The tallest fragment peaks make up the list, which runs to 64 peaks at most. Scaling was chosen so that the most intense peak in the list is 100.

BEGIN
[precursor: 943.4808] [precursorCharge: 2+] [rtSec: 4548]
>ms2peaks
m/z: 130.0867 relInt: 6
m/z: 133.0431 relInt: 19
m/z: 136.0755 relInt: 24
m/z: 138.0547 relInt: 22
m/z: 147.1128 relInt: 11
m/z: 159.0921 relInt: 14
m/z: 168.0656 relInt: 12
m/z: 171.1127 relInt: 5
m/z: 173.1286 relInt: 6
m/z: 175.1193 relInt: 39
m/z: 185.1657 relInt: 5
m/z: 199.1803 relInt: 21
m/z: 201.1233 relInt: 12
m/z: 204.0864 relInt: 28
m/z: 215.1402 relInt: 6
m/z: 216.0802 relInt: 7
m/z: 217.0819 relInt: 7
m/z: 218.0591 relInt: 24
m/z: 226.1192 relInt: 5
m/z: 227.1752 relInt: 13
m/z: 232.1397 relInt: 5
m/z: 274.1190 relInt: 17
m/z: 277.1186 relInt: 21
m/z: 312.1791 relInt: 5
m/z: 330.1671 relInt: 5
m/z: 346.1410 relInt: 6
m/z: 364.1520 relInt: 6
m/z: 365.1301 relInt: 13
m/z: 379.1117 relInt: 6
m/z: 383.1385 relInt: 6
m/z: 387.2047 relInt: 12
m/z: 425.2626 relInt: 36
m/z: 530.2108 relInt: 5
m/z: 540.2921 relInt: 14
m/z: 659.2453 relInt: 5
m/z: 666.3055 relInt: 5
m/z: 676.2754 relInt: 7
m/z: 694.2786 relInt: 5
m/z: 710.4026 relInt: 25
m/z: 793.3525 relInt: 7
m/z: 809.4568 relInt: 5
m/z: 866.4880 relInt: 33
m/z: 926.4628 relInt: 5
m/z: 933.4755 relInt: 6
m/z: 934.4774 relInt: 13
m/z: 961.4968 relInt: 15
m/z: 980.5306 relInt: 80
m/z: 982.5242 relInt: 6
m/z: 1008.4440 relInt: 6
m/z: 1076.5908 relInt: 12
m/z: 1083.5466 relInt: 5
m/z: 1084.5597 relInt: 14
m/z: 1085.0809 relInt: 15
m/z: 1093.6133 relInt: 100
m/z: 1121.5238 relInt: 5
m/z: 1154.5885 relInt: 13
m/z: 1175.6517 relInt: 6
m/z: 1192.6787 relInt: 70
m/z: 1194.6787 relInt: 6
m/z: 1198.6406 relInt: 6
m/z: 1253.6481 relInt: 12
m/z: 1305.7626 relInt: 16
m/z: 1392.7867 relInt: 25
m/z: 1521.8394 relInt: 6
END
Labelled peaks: y1 = 175.1193, y2 = 312.1791, y3 = 425.2626, y4 = 540.2921, y6 = 710.4026, y7 = 809.4568, y8 = 866.4880, y9 = 980.5306, y10 = 1093.6133, y11 = 1192.6787, y12 = 1305.7626, y13 = 1392.7867, y14 = 1521.8394, b2 = 218.0591, b3 = 365.1301, b6 = 694.2786, b7 = 793.3525, y10-NH3 = 1076.5908, y11-NH3 = 1175.6517, b6-H2O = 676.2754, parent-H2O++ = 934.4774, internal GI = 171.1127, internal SL-CO = 173.1286, internal SL = 201.1233, internal ES = 217.0819, internal FE = 277.1186, internal ESL = 330.1671, internal FES-H2O = 346.1410, internal FES = 364.1520, immonium C(cam) = 133.0431
Shortlist:
#1 GC[Carbamidomethyl]FESLVINGVGIDLHR	high
Modifications: carbamidomethylation on C2
Intensity explained: 64%
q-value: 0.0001
Protein match: Uncharacterized protein (DPMN_186528, A0A9D4DNF8)
Location: 400-416
Protein's organism: Dreissena polymorpha
Precursor neutral mass: 1884.947 Da
Order taken from the database: G1-C2, G12-I13

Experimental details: Species of origin: Dreissena polymorpha. For digestion, trypsin was used. Mass spectrometer: Q Exactive HF.